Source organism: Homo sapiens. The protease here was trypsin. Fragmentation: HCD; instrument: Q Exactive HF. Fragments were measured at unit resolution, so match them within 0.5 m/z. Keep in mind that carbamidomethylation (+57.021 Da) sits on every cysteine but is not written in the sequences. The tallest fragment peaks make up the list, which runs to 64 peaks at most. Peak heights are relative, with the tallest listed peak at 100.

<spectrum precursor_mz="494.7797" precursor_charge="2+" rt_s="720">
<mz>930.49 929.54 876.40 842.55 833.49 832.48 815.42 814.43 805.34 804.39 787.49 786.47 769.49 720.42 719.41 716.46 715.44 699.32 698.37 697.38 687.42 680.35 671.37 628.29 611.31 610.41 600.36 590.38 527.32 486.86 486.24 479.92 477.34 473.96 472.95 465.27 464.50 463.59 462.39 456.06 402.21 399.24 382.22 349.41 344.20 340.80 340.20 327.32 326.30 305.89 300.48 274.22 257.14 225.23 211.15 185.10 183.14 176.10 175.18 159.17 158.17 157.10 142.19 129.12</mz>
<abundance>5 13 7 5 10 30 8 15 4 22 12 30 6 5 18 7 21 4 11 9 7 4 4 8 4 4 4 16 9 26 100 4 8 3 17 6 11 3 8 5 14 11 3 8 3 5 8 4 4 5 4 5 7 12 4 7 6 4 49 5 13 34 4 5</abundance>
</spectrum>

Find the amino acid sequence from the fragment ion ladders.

The precursor has m/z 494.7797 and charge 2+, which gives a neutral mass of 987.545 Da.

With water plus a proton (19.018) as the starting point, the y ladder from the C-terminus reads:
y1 175.18: +156.16 = R
y2 274.22: +99.04 = V
y4 462.39: +188.17 = possibly G + M, or S + T
y5 590.38: +127.99 = K/Q
y6 719.41: +129.03 = E
y7 832.48: +113.07 = L/I
Remaining mass between the last y ion and MH+: 156.07 = R

From the N-terminus, the b series, with one proton (1.007) as its origin:
b? 399.24: +398.23 = a gap (residues unknown)
b? 527.32: +128.08 = K/Q
b? 628.29: +100.97 = T
b? 715.44: +87.15 = S
b? 814.43: +98.99 = V
Last b ion to whole peptide (MH+, less water): 156.11 = R

The spectrum matches RLEQTSVR, whose calculated mass is 987.546 Da. The masses do not tell L from I or K from Q, so that choice is not read from the ladders.

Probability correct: 99%
Explained peaks:
175.18,y1 +R
274.22,y2 +V
462.39,y4 +TS
590.38,y5 +Q
719.41,y6 +E
832.48,y7 +L
399.24,b3 +RLE
527.32,b4 +Q
628.29,b5 +T
715.44,b6 +S
814.43,b7 +V
157.10,y1-H2O
257.14,y2-NH3
344.20,y3-NH3
382.22,b3-NH3
610.41,b5-H2O
611.31,b5-NH3
697.38,b6-H2O
698.37,b6-NH3
129.12,a1
600.36,a5
687.42,a6
786.47,a7
486.24,parent-H2O++
463.59,y4 M+1
699.32,b6-NH3 M+1
716.46,b6 M+1
720.42,y6 M+1
833.49,y7 M+1